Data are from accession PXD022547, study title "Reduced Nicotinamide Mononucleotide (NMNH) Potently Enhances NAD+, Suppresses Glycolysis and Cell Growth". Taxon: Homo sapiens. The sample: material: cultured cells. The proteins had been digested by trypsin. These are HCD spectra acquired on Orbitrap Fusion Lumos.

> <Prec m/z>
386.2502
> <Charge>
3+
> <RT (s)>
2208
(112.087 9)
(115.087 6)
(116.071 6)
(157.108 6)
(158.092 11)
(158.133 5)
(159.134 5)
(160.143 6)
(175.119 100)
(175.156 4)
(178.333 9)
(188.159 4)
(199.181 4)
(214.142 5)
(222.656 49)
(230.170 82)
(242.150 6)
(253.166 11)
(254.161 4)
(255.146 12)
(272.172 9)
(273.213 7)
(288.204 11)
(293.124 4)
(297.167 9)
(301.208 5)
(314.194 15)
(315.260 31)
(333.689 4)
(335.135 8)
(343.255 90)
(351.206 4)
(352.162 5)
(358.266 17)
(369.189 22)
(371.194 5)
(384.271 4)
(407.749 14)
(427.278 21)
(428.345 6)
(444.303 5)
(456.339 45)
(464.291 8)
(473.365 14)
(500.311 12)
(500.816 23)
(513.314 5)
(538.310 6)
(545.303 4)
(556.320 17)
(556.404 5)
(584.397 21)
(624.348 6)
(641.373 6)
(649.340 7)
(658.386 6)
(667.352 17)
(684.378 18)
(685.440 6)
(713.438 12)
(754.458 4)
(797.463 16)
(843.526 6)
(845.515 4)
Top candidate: [TMT6plex]-LLQELRR [65%] / [TMT6plex]-IIQELRR [25%]
Observed mass: 1155.729 Da
Ion assignments for the leading candidate: R-NH3 immonium at 112.087, y1-H2O at 157.108, y1-NH3 at 158.092, y1 at 175.119, y3-NH3^2 at 214.142, y3^2 at 222.656, tag ion at 230.170, internal LQ at 242.150, y2-NH3 at 314.194, a1 at 315.260, b1 at 343.255, y5^2 at 351.206, internal LQE at 371.194, y6^2 at 407.749, y3-NH3 at 427.278, a2 at 428.345, y3 at 444.303, b2 at 456.339, y4-NH3 at 556.320, a3 at 556.404, b3 at 584.397, y5-NH3 at 684.378, a4 at 685.440, b4 at 713.438, y6-NH3 at 797.463